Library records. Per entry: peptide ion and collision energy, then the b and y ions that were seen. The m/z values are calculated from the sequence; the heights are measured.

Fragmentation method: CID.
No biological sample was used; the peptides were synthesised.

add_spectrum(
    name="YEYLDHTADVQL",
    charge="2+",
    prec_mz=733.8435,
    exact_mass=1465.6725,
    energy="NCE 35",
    peak_list=[(260.160, 0.12, "y2"), (293.113, 0.09, "b2"), (359.229, 0.05, "y3"), (392.203, 0.01, "y7(2+)"), (411.177, 0.01, "b6(2+)"), (456.177, 0.06, "b3"), (474.256, 0.02, "y4"), (497.219, 0.01, "b8(2+)"), (506.259, 0.01, "y9(2+)"), (545.293, 0.02, "y5"), (554.733, 0.06, "b9(2+)"), (569.261, 0.03, "b4"), (587.791, 0.04, "y10(2+)"), (604.267, 0.27, "b10(2+)"), (646.341, 0.07, "y6"), (652.312, 0.01, "y11(2+)"), (668.296, 1.00, "b11(2+)"), (684.288, 0.03, "b5"), (783.400, 0.02, "y7"), (821.346, 0.03, "b6"), (898.427, 0.05, "y8"), (922.394, 0.03, "b7"), (993.431, 0.11, "b8"), (1011.511, 0.04, "y9"), (1108.458, 0.21, "b9"), (1174.574, 0.09, "y10"), (1207.527, 0.64, "b10"), (1303.616, 0.01, "y11"), (1335.585, 0.02, "b11")]
)

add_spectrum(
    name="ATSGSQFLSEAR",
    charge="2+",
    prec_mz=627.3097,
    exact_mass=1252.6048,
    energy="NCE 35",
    peak_list=[(175.119, 0.01, "y1"), (246.156, 0.29, "y2"), (260.124, 0.02, "b3"), (317.146, 0.06, "b4"), (375.199, 0.25, "y3"), (404.178, 0.06, "b5"), (425.725, 0.04, "y7(2+)"), (462.231, 1.00, "y4"), (469.241, 0.06, "y8(2+)"), (532.236, 0.99, "b6"), (541.267, 0.67, "y10(2+)"), (575.315, 0.69, "y5"), (591.791, 0.26, "y11(2+)"), (679.305, 0.09, "b7"), (722.383, 0.80, "y6"), (792.389, 0.23, "b8"), (850.442, 0.53, "y7"), (879.421, 0.07, "b9"), (937.474, 0.34, "y8"), (994.495, 0.48, "y9"), (1008.463, 0.15, "b10"), (1079.500, 0.11, "b11"), (1081.527, 0.49, "y10"), (1182.575, 0.01, "y11")]
)

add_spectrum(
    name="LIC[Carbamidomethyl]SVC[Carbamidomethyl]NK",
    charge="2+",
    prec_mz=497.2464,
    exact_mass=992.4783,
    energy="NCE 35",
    peak_list=[(147.113, 0.01, "y1"), (227.175, 0.17, "b2"), (260.631, 0.01, "y4(2+)"), (261.156, 0.01, "y2"), (304.147, 0.01, "y5(2+)"), (384.162, 0.29, "y6(2+)"), (387.206, 0.11, "b3"), (421.186, 0.07, "y3"), (440.704, 0.05, "y7(2+)"), (474.238, 0.02, "b4"), (520.255, 0.04, "y4"), (573.307, 0.03, "b5"), (607.287, 0.20, "y5"), (733.337, 0.01, "b6"), (767.317, 1.00, "y6"), (847.380, 0.01, "b7"), (880.402, 0.01, "y7")]
)

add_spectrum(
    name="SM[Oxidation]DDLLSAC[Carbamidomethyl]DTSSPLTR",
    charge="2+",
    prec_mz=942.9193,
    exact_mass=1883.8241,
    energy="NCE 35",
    peak_list=[(276.167, 0.01, "y2"), (350.102, 0.02, "b3"), (389.251, 0.01, "y3"), (465.129, 0.05, "b4"), (486.303, 0.30, "y4"), (554.259, 0.01, "y10(2+)"), (573.336, 0.18, "y5"), (578.213, 0.06, "b5"), (654.317, 0.01, "y12(2+)"), (660.367, 0.15, "y6"), (691.297, 0.18, "b6"), (710.859, 0.01, "y13(2+)"), (761.415, 0.16, "y7"), (768.372, 0.01, "y14(2+)"), (778.329, 0.08, "b7"), (825.886, 0.01, "y15(2+)"), (849.366, 0.10, "b8"), (876.442, 0.16, "y8"), (899.403, 0.01, "y16(2+)"), (1009.396, 0.04, "b9"), (1036.473, 0.45, "y9"), (1107.510, 0.38, "y10"), (1124.423, 0.07, "b10"), (1194.542, 1.00, "y11"), (1225.471, 0.06, "b11"), (1307.626, 0.27, "y12"), (1312.503, 0.06, "b12"), (1399.535, 0.10, "b13"), (1420.710, 0.05, "y13"), (1496.588, 0.01, "b14"), (1535.737, 0.02, "y14"), (1609.672, 0.02, "b15"), (1650.764, 0.03, "y15"), (1710.720, 0.03, "b16")]
)

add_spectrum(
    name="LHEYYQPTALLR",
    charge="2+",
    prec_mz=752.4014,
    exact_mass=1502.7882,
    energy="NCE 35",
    peak_list=[(251.150, 0.39, "b2"), (288.203, 0.02, "y2"), (335.716, 0.01, "y6(2+)"), (380.193, 0.36, "b3"), (401.287, 0.04, "y3"), (417.693, 0.01, "b6(2+)"), (466.219, 0.01, "b7(2+)"), (472.324, 0.03, "y4"), (481.277, 0.01, "y8(2+)"), (516.743, 0.02, "b8(2+)"), (543.256, 0.16, "b4"), (552.261, 0.01, "b9(2+)"), (573.372, 0.02, "y5"), (608.803, 0.01, "b10(2+)"), (665.346, 0.01, "b11(2+)"), (670.425, 0.78, "y6"), (706.320, 0.29, "b5"), (798.483, 0.42, "y7"), (834.378, 0.50, "b6"), (931.431, 0.01, "b7"), (961.547, 0.56, "y8"), (1032.479, 0.01, "b8"), (1103.516, 0.04, "b9"), (1124.610, 0.63, "y9"), (1216.600, 0.04, "b10"), (1253.652, 1.00, "y10"), (1329.684, 0.08, "b11"), (1390.711, 0.01, "y11")]
)

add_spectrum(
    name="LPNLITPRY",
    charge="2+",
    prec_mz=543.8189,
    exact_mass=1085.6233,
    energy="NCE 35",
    peak_list=[(182.081, 0.01, "y1"), (211.144, 0.05, "b2"), (325.187, 0.28, "b3"), (338.182, 0.01, "y2"), (381.729, 0.01, "y6(2+)"), (435.235, 0.23, "y3"), (438.271, 0.37, "b4"), (453.282, 0.05, "b8(2+)"), (487.277, 1.00, "y8(2+)"), (536.283, 0.65, "y4"), (551.355, 0.06, "b5"), (649.367, 0.94, "y5"), (652.403, 0.06, "b6"), (749.456, 0.01, "b7"), (762.451, 0.22, "y6"), (876.494, 0.32, "y7"), (905.557, 0.01, "b8"), (973.547, 0.03, "y8")]
)

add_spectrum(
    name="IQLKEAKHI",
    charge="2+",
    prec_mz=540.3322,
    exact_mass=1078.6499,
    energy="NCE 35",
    peak_list=[(242.150, 0.31, "b2"), (242.168, 0.31, "b4(2+)"), (269.161, 0.44, "y2"), (299.171, 0.01, "y5(2+)"), (355.234, 0.08, "b3"), (363.219, 0.01, "y6(2+)"), (397.256, 0.02, "y3"), (406.255, 0.01, "b7(2+)"), (419.761, 0.03, "y7(2+)"), (468.293, 0.08, "y4"), (474.785, 0.41, "b8(2+)"), (483.329, 0.06, "b4"), (483.790, 1.00, "y8(2+)"), (597.336, 0.10, "y5"), (612.372, 0.08, "b5"), (683.409, 0.14, "b6"), (725.430, 0.15, "y6"), (811.504, 0.47, "b7"), (838.515, 0.38, "y7"), (948.562, 0.01, "b8"), (966.573, 0.02, "y8")]
)

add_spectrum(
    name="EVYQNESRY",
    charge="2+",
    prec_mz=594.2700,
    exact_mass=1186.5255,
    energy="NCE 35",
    peak_list=[(182.081, 0.13, "y1"), (229.118, 0.10, "b2"), (277.632, 0.01, "y4(2+)"), (334.654, 0.01, "y5(2+)"), (338.182, 0.20, "y2"), (392.182, 0.05, "b3"), (398.683, 0.19, "y6(2+)"), (425.214, 0.60, "y3"), (480.215, 1.00, "y7(2+)"), (503.733, 0.53, "b8(2+)"), (520.240, 0.07, "b4"), (529.749, 0.02, "y8(2+)"), (554.257, 0.34, "y4"), (634.283, 0.03, "b5"), (668.300, 0.85, "y5"), (763.326, 0.06, "b6"), (796.358, 0.31, "y6"), (850.358, 0.03, "b7"), (959.422, 0.42, "y7"), (1006.459, 0.08, "b8"), (1058.490, 0.01, "y8")]
)

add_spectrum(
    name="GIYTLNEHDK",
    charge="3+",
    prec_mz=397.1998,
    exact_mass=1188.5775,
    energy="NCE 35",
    peak_list=[(147.113, 0.01, "y1"), (171.113, 0.06, "b2"), (200.103, 0.01, "y3(2+)"), (262.140, 0.01, "y2"), (321.646, 0.01, "y5(2+)"), (334.176, 0.01, "b3"), (378.188, 0.02, "y6(2+)"), (428.712, 0.05, "y7(2+)"), (435.224, 0.01, "b4"), (464.730, 0.01, "b8(2+)"), (510.243, 1.00, "y8(2+)"), (522.243, 0.01, "b9(2+)"), (528.241, 0.01, "y4"), (548.308, 0.01, "b5"), (642.284, 0.01, "y5"), (755.368, 0.01, "y6")]
)

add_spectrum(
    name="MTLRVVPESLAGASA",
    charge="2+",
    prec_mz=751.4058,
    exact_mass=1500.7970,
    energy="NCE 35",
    peak_list=[(233.095, 0.01, "b2"), (248.124, 0.01, "y3"), (305.146, 0.02, "y4"), (346.180, 0.01, "b3"), (376.183, 0.04, "y5"), (399.239, 0.01, "b7(2+)"), (489.267, 0.02, "y6"), (502.281, 0.02, "b4"), (507.276, 0.01, "b9(2+)"), (563.818, 0.03, "b10(2+)"), (576.299, 0.05, "y7"), (578.820, 0.04, "y12(2+)"), (599.337, 0.09, "b11(2+)"), (601.349, 0.07, "b5"), (627.847, 0.28, "b12(2+)"), (635.362, 0.05, "y13(2+)"), (663.366, 0.92, "b13(2+)"), (685.886, 0.06, "y14(2+)"), (700.417, 1.00, "b6"), (705.341, 0.03, "y8"), (706.882, 0.66, "b14(2+)"), (797.470, 0.02, "b7"), (802.394, 0.73, "y9"), (901.463, 0.05, "y10"), (926.513, 0.07, "b8"), (1000.531, 0.02, "y11"), (1013.545, 0.05, "b9"), (1126.629, 0.12, "b10"), (1156.632, 0.03, "y12"), (1197.666, 0.15, "b11"), (1254.688, 0.04, "b12"), (1269.716, 0.01, "y13"), (1325.725, 0.04, "b13"), (1370.764, 0.01, "y14")]
)

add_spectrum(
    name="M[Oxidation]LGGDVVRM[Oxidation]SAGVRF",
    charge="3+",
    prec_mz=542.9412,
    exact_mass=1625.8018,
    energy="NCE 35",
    peak_list=[(166.086, 0.02, "y1"), (211.132, 0.01, "y3(2+)"), (239.642, 0.01, "y4(2+)"), (261.127, 0.10, "b2"), (275.161, 0.01, "y5(2+)"), (318.148, 0.02, "b3"), (322.187, 0.01, "y2"), (375.170, 0.01, "b4"), (392.195, 0.01, "y7(2+)"), (421.256, 0.01, "y3"), (422.721, 0.01, "b8(2+)"), (470.245, 0.11, "y8(2+)"), (478.277, 0.11, "y4"), (490.197, 0.03, "b5"), (496.239, 0.02, "b9(2+)"), (519.779, 0.12, "y9(2+)"), (549.314, 0.02, "y5"), (569.313, 0.13, "y10(2+)"), (575.273, 0.04, "b11(2+)"), (589.265, 0.02, "b6"), (603.784, 0.01, "b12(2+)"), (626.827, 0.04, "y11(2+)"), (636.346, 0.02, "y6"), (655.338, 0.20, "y12(2+)"), (683.848, 1.00, "y13(2+)"), (688.333, 0.02, "b7"), (740.390, 0.17, "y14(2+)"), (783.382, 0.01, "y7"), (844.435, 0.01, "b8"), (939.483, 0.01, "y8"), (991.470, 0.01, "b9")]
)

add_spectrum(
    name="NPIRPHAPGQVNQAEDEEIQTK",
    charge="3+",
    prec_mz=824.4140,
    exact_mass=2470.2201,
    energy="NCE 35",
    peak_list=[(241.148, 0.01, "b4(2+)"), (245.155, 0.01, "y4(2+)"), (248.160, 0.02, "y2"), (325.187, 0.02, "b3"), (358.204, 0.06, "b6(2+)"), (374.198, 0.01, "y6(2+)"), (376.219, 0.06, "y3"), (470.759, 0.02, "b9(2+)"), (481.288, 0.19, "b4"), (489.303, 0.10, "y4"), (496.233, 0.03, "y8(2+)"), (534.789, 0.27, "b10(2+)"), (578.341, 0.02, "b5"), (584.323, 0.31, "b11(2+)"), (595.780, 0.01, "y10(2+)"), (618.346, 0.09, "y5"), (641.344, 0.27, "b12(2+)"), (652.802, 0.03, "y11(2+)"), (702.336, 0.02, "y12(2+)"), (705.373, 0.51, "b13(2+)"), (715.400, 0.26, "b6"), (740.892, 0.40, "b14(2+)"), (747.388, 0.17, "y6"), (766.365, 0.02, "y13(2+)"), (786.437, 1.00, "b7"), (794.876, 0.02, "y14(2+)"), (805.413, 0.26, "b15(2+)"), (843.402, 0.84, "y15(2+)"), (862.415, 0.36, "y7"), (862.927, 0.36, "b16(2+)"), (883.490, 0.01, "b8"), (927.448, 0.14, "b17(2+)"), (940.511, 0.04, "b9"), (991.458, 0.50, "y8"), (991.969, 0.50, "b18(2+)"), (1062.495, 0.46, "y9"), (1068.570, 0.07, "b10"), (1074.027, 0.25, "y19(2+)"), (1167.638, 0.12, "b11"), (1190.554, 0.09, "y10"), (1281.681, 0.02, "b12"), (1304.596, 0.28, "y11"), (1403.665, 0.08, "y12"), (1409.740, 0.01, "b13"), (1480.777, 0.01, "b14"), (1531.724, 0.01, "y13"), (1588.745, 0.01, "y14"), (1685.798, 0.02, "y15"), (1724.846, 0.01, "b16"), (1893.894, 0.01, "y17")]
)

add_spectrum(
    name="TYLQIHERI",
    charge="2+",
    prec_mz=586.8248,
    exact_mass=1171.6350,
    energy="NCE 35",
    peak_list=[(265.118, 0.39, "b2"), (277.656, 0.02, "y4(2+)"), (288.203, 0.15, "y2"), (334.198, 0.03, "y5(2+)"), (378.202, 0.16, "b3"), (398.227, 0.12, "y6(2+)"), (417.246, 0.32, "y3"), (443.227, 0.01, "b7(2+)"), (454.769, 1.00, "y7(2+)"), (506.261, 0.14, "b4"), (521.277, 0.77, "b8(2+)"), (536.301, 0.16, "y8(2+)"), (554.305, 0.87, "y4"), (619.345, 0.10, "b5"), (667.389, 0.61, "y5"), (756.404, 0.17, "b6"), (795.447, 0.54, "y6"), (885.446, 0.11, "b7"), (908.531, 0.43, "y7"), (1041.548, 0.01, "b8"), (1071.595, 0.01, "y8")]
)